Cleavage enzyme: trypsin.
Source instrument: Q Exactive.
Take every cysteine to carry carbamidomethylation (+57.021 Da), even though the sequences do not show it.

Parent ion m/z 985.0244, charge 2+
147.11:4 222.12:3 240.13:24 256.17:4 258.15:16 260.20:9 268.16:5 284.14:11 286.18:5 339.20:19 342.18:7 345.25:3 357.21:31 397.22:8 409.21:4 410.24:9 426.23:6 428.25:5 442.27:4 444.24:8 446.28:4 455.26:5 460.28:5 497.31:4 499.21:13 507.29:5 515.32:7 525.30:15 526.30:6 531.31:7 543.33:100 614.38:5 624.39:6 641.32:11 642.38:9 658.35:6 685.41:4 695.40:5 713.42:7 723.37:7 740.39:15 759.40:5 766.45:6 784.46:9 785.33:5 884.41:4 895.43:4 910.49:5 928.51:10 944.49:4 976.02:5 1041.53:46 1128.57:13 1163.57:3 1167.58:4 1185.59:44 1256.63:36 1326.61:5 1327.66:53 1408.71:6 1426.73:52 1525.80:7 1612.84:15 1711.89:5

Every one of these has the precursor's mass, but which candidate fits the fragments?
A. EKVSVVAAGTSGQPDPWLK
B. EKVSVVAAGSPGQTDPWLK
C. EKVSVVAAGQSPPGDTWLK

Candidate B.

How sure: almost certain
Identified fragments:
147.11,y(1)
240.13,b(2)-H2O
258.15,b(2)
260.20,y(2)
268.16,internal VSV-H2O
284.14,internal PW
286.18,internal VSV
339.20,b(3)-H2O
357.21,b(3)
397.22,internal PWL
426.23,b(4)-H2O
444.24,b(4)
446.28,y(3)
499.21,internal PGQTD
525.30,b(5)-H2O
526.30,y(4)-NH3
543.33,y(4)
641.32,y(5)-NH3
642.38,b(6)
658.35,y(5)
695.40,b(7)-H2O
713.42,b(7)
759.40,y(6)
766.45,b(8)-H2O
784.46,b(8)
910.49,b(10)-H2O
928.51,b(10)
944.49,y(8)
976.02,parent-H2O++
1041.53,y(9)
1128.57,y(10)
1167.58,y(11)-H2O
1185.59,y(11)
1256.63,y(12)
1327.66,y(13)
1408.71,b(15)-H2O
1426.73,b(15)
1525.80,y(15)
1612.84,y(16)
1711.89,y(17)